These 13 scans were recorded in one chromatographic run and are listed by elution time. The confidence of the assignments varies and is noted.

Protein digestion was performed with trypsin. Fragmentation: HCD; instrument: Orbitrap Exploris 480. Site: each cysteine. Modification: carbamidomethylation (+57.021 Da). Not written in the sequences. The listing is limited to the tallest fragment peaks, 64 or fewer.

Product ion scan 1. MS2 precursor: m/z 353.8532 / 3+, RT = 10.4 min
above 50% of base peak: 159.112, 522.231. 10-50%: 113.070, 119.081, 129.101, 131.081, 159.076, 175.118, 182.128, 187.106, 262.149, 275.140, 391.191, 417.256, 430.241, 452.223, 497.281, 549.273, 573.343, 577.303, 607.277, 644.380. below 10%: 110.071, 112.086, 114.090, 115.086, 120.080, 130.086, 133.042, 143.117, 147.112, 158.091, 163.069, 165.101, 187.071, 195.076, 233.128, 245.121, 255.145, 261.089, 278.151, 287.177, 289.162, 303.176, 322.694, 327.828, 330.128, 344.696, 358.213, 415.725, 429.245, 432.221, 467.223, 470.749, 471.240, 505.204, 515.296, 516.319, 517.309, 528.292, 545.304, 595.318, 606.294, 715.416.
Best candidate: TQDAAGVNKR
Probability: 99%
Other candidates: n/a
Calculated monoisotopic mass: 1058.5469 Da; Backbone bonds with an ion: 7 of 9
Fragment ions:
  112.09 imm R-NH3
  158.09 y1-NH3
  175.12 y1
  287.18 y5++
  322.69 y6++
  358.21 y7++
  415.73 y8++
  417.26 y3
  470.75 y9-H2O++
  471.24 y9-NH3++
  516.32 y4
  573.34 y5
  644.38 y6
  715.42 y7

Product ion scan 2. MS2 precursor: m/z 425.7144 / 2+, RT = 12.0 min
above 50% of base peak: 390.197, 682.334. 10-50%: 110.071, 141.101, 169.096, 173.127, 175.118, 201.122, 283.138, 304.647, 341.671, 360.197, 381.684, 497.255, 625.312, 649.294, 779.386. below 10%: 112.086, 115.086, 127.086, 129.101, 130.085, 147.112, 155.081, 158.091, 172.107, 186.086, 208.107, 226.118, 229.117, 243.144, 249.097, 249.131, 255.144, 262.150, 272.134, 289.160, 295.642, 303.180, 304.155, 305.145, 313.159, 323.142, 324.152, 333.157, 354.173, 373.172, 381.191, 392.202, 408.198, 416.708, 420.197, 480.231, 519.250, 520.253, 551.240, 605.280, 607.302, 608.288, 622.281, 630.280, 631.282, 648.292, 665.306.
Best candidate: APGQHGQR
Probability: 99%
Other candidates: n/a
Calculated monoisotopic mass: 849.4205 Da; Backbone bonds with an ion: 7 of 7
Fragment ions:
  110.07 imm H
  112.09 imm R-NH3
  127.09 int(PG-CO)
  141.10 a2
  155.08 int(PG)
  158.09 y1-NH3
  169.10 b2
  175.12 y1
  186.09 int(GQ)
  208.11 b3-H2O
  226.12 b3
  249.13 y4++
  283.14 int(PGQ)
  303.18 y2
  304.65 y5-NH3++
  313.16 y5++
  323.14 int(GQH)
  333.16 y6-NH3++
  341.67 y6++
  354.17 b4
  360.20 y3
  381.68 y7-NH3++
  390.20 y7++
  416.71 precursor-H2O++
  420.20 int(PGQH)
  480.23 y4-NH3
  497.26 y4
  605.28 int(PGQHGQ)
  608.29 y5-NH3
  625.31 y5
  665.31 y6-NH3
  682.33 y6
  779.39 y7

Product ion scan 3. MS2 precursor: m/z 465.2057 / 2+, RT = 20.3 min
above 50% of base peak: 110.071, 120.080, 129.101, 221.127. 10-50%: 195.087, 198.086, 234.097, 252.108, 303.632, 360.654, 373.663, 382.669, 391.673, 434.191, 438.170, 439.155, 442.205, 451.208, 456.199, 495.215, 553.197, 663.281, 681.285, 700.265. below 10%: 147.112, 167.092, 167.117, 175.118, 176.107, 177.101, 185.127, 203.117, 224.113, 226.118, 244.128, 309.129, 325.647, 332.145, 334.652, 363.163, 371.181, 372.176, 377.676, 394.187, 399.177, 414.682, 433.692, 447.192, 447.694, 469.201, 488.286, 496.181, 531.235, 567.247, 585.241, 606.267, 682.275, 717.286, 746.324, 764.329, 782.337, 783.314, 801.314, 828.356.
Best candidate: TFGGHGED(-18.01)K
Probability: 50%
Other candidates: n/a
Fragment ions:
  110.07 imm H
  120.08 imm F
  129.10 y1-H2O
  147.11 y1
  167.09 int(GH-CO)
  195.09 int(GH)
  221.13 a2
  226.12 y2-H2O
  244.13 y2
  252.11 int(GGH)
  303.63 y6-H2O++
  309.13 int(GGHG)
  332.15 y7-H2O++
  363.16 b4
  399.18 int(FGGH)
  414.68 y8++
  456.20 precursor-H2O++
  567.25 y5
  663.28 y7-H2O
  681.29 y7
  828.36 y8

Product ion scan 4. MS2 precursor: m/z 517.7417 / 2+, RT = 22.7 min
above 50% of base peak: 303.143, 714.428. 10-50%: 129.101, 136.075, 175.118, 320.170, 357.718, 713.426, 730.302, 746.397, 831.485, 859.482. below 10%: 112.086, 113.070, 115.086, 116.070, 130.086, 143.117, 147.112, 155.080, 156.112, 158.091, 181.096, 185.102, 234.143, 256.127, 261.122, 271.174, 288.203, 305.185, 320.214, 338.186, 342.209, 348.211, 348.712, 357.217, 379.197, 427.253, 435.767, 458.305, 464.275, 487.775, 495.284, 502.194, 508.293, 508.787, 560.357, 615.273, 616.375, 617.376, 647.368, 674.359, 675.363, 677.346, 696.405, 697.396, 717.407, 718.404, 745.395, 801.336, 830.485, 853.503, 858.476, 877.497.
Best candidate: M(+15.99)D(-18.01)ISGIDASK
Probability: 30%
Other candidates: M(+15.99)DIS(-18.01)GIDASK [5%]
Localization is not certain.
Fragment ions for the first candidate:
  129.10 y1-H2O
  130.09 y1-NH3
  147.11 y1
  234.14 y2
  305.19 y3
  502.19 b5
  615.27 b6
  677.35 y7
  730.30 b7
  801.34 b8

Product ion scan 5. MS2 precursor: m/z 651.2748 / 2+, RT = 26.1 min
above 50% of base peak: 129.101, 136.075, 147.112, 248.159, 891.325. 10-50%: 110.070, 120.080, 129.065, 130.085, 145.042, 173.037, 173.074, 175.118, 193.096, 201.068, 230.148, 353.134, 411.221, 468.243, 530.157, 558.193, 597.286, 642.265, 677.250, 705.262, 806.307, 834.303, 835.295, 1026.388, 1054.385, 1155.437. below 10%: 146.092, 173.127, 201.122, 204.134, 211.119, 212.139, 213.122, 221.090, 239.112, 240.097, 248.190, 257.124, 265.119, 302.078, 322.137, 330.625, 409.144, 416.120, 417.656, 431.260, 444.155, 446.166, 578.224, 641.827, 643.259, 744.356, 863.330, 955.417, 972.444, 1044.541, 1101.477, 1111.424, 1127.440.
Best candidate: not identified

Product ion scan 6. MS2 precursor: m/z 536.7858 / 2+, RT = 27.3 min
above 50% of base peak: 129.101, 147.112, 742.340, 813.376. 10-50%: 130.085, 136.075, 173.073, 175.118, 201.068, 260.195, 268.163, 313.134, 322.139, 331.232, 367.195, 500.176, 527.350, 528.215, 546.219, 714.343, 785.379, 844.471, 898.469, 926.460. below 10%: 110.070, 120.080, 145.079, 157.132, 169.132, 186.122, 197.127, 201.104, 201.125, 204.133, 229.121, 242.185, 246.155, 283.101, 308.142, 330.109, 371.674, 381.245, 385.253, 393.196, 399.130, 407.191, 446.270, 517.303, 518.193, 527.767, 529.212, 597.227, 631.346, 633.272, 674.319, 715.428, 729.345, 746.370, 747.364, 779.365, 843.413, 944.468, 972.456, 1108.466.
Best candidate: unidentified

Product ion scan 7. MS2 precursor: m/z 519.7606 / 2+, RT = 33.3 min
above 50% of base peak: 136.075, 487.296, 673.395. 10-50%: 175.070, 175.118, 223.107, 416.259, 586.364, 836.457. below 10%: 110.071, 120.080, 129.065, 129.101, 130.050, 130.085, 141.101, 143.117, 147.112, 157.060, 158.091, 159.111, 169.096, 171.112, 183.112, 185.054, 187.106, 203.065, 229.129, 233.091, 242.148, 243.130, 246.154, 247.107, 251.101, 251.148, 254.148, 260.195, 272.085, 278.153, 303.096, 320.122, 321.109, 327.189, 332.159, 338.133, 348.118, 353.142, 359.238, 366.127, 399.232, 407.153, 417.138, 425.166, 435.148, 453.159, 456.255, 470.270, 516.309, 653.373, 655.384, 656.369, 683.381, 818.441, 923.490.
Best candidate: N(+0.98)SYSVAGLAR
Probability: 99%
Other candidates: n/a
Calculated monoisotopic mass: 1037.5142 Da; Backbone bonds with an ion: 9 of 9
Fragment ions:
  129.07 int(AG)
  136.08 imm Y
  143.12 int(VA-CO)
  158.09 y1-NH3
  159.11 int(SV-CO)
  169.10 int(SV-H2O)
  171.11 int(VA)
  175.07 a2
  175.12 y1
  185.05 b2-H2O
  187.11 int(SV)
  203.07 b2
  223.11 int(SY-CO)
  229.13 y2-NH3
  233.09 int(SY-H2O)
  242.15 int(AGL)
  246.15 y2
  251.10 int(SY)
  338.13 a3
  348.12 b3-H2O
  359.24 y3
  366.13 b3
  399.23 y4-NH3
  416.26 y4
  425.17 a4
  435.15 b4-H2O
  453.16 b4
  470.27 y5-NH3
  487.30 y5
  586.36 y6
  655.38 y7-H2O
  656.37 y7-NH3
  673.40 y7
  818.44 y8-H2O
  836.46 y8
  923.49 y9

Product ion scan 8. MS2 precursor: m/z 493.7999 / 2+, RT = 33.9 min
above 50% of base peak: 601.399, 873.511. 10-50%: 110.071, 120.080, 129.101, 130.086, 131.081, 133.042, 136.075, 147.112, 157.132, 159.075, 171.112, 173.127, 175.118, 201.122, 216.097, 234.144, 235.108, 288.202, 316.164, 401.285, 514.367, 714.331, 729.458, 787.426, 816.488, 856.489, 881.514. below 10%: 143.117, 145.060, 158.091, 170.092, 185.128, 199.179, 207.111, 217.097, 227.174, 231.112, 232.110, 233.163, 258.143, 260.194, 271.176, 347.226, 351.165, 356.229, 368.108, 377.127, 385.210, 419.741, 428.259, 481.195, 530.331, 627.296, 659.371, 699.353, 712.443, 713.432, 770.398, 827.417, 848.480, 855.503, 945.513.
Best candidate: IGSQSILLR
Probability: 99%
Other candidates: n/a
Calculated monoisotopic mass: 985.5920 Da; Backbone bonds with an ion: 8 of 8
Fragment ions:
  143.12 a2
  145.06 int(GS)
  158.09 y1-NH3
  171.11 b2
  173.13 int(SI-CO)
  175.12 y1
  199.18 int(IL-CO)
  201.12 int(SI)
  216.10 int(SQ)
  227.17 int(IL)
  258.14 b3
  271.18 y2-NH3
  288.20 y2
  356.23 y6-H2O++
  401.29 y3
  514.37 y4
  601.40 y5
  729.46 y6
  816.49 y7
  855.50 y8-H2O
  856.49 y8-NH3
  873.51 y8

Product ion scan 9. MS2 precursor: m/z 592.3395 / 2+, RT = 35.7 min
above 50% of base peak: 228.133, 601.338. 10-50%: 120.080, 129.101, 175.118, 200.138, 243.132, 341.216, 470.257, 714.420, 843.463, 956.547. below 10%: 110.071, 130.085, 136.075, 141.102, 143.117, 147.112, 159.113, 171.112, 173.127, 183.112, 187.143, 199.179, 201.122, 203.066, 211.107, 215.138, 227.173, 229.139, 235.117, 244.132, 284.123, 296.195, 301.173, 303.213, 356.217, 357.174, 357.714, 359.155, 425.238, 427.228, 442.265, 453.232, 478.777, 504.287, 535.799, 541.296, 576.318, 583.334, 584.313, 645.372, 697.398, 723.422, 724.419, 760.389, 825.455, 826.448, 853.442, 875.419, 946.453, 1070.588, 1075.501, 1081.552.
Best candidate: LNIEIPSNKR
Probability: 99%
Other candidates: n/a
Calculated monoisotopic mass: 1182.6721 Da; Backbone bonds with an ion: 8 of 9
Fragment ions:
  175.12 y1
  200.14 a2
  211.11 b2-NH3
  215.14 int(IE-CO)
  228.13 b2
  229.14 b2 isotope
  243.13 int(IE)
  301.17 y5++
  303.21 y2
  341.22 b3
  356.22 int(IEI)
  357.17 int(NIE)
  357.71 y6++
  427.23 int(PSNK)
  442.27 a4
  453.23 b4-NH3
  470.26 b4
  478.78 y8++
  504.29 y4
  535.80 y9++
  584.31 y5-NH3
  601.34 y5
  697.40 y6-NH3
  714.42 y6
  825.46 y7-H2O
  843.46 y7
  956.55 y8
  1070.59 y9

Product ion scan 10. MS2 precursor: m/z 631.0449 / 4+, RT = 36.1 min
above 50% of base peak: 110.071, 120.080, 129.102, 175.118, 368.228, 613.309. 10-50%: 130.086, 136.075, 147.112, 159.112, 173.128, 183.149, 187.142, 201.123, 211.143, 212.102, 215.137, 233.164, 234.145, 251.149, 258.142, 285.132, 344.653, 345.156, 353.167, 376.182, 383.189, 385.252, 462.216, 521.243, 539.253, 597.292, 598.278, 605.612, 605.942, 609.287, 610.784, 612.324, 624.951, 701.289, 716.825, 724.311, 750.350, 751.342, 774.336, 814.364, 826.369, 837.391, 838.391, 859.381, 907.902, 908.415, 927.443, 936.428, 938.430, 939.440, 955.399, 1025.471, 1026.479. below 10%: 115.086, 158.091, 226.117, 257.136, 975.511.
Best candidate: IFQGGFGPGLDPDHKEGGN(+0.98)SYATR
Probability: 80%
Other candidates: n/a
Fragment ions:
  110.07 imm H
  120.08 imm F
  136.08 imm Y
  158.09 y1-NH3
  175.12 y1
  212.10 int(GPG)
  233.16 a2
  383.19 int(PGLD)
  597.29 y5
  605.61 y17+++
  605.94 y17+++ isotope
  610.78 y11++
  716.83 y13++
  751.34 y7-H2O
  774.34 y14++
  826.37 y8
  859.38 y16++
  907.90 y17++
  936.43 y18++
  955.40 y9

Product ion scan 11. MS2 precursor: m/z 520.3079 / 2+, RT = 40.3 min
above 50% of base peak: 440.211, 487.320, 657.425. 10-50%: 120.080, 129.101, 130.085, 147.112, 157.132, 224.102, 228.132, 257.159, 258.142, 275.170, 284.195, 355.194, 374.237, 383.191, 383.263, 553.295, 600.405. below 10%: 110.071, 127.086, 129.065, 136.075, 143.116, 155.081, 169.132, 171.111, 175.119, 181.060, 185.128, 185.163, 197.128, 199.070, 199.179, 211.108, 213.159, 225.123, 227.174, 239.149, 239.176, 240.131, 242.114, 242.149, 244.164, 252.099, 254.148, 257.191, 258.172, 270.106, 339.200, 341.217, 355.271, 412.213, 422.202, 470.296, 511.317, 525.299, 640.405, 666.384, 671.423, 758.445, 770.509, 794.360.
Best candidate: ES(-18.01)ALGILVQK
Probability: 50%
Other candidates: E(-18.01)SALGILVQK [40%]
Localization is not certain.
Fragment ions for the first candidate:
  129.10 y1-H2O
  130.09 y1-NH3
  143.12 int(LG-CO)
  147.11 y1
  157.13 int(AL-CO)
  171.11 int(LG)
  181.06 b2-H2O
  185.13 int(AL)
  185.16 int(LV-CO)
  199.07 b2
  199.18 int(IL-CO)
  213.16 int(LV)
  227.17 int(IL)
  228.13 int(VQ)
  242.11 a3
  242.15 int(ALG)
  252.10 b3-H2O
  254.15 int(S(-18.01)AL)
  257.16 y2-H2O
  258.14 y2-NH3
  270.11 b3
  275.17 y2
  284.20 int(LGI)
  341.22 int(LVQ)
  355.19 a4
  374.24 y3
  383.19 b4
  383.26 int(GILV)
  412.21 a5
  422.20 b5-H2O
  440.21 b5
  470.30 y4-NH3
  487.32 y4
  525.30 a6
  553.30 b6
  600.41 y5
  640.41 y6-NH3
  657.43 y6
  666.38 b7
  770.51 y7

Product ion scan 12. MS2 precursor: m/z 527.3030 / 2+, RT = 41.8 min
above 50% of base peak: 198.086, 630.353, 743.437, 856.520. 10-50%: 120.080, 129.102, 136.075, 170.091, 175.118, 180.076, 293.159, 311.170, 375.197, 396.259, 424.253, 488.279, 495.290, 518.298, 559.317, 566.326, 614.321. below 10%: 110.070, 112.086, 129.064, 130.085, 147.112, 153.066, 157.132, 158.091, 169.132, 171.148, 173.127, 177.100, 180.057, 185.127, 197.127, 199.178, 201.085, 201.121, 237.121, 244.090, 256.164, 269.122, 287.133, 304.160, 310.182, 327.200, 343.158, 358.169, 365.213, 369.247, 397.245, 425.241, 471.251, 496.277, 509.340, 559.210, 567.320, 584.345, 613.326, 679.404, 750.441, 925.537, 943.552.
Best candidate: QS(-18.01)LIAAIAER
Probability: 85%
Other candidates: n/a
Calculated monoisotopic mass: 1052.5978 Da; Backbone bonds with an ion: 9 of 9
Fragment ions:
  112.09 imm R-NH3
  157.13 int(IA-CO)
  158.09 y1-NH3
  170.09 a2
  175.12 y1
  180.08 b2-H2O
  185.13 int(IA)
  198.09 b2
  201.09 int(AE)
  256.16 int(IAA)
  287.13 y2-NH3
  293.16 b3-H2O
  304.16 y2
  311.17 b3
  327.20 int(AAIA)
  358.17 y3-NH3
  369.25 int(LIAA)
  375.20 y3
  396.26 a4
  424.25 b4
  471.25 y4-NH3
  488.28 y4
  495.29 b5
  518.30 precursor-H2O++
  559.32 y5
  566.33 b6
  613.33 y6-NH3
  630.35 y6
  679.40 b7
  743.44 y7
  750.44 b8
  856.52 y8
  925.54 y9

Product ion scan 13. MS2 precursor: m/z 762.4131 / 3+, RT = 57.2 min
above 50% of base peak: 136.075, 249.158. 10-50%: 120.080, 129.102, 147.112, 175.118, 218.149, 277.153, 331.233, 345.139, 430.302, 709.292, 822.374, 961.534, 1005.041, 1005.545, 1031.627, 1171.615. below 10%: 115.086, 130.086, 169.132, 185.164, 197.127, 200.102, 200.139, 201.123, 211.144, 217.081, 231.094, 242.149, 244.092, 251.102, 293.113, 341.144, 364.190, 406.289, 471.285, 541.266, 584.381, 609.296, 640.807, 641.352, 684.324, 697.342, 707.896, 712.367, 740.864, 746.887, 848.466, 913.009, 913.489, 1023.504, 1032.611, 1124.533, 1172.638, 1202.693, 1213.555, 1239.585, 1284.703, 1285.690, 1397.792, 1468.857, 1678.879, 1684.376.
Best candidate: IYSPENLALLTYDQLVVLAK with a sodium ion in place of a proton (+21.982 Da) (unlocalised)
Probability: 90%
Other candidates: n/a
Fragment ions:
  129.10 y1-H2O
  130.09 y1-NH3
  136.08 imm Y
  147.11 y1
  200.14 y2-H2O
  201.12 y2-NH3
  218.15 y2
  242.15 int(QL)
  244.09 int(EN)
  249.16 a2
  251.10 int(YS)
  277.15 b2
  331.23 y3
  341.14 int(PEN)
  364.19 b3
  430.30 y4
  641.35 y17+++
  913.01 y16++
  961.53 y17++
  1005.04 y18++
  1005.55 y18++ isotope
  1171.62 y10
  1284.70 y11
  1397.79 y12
  1468.86 y13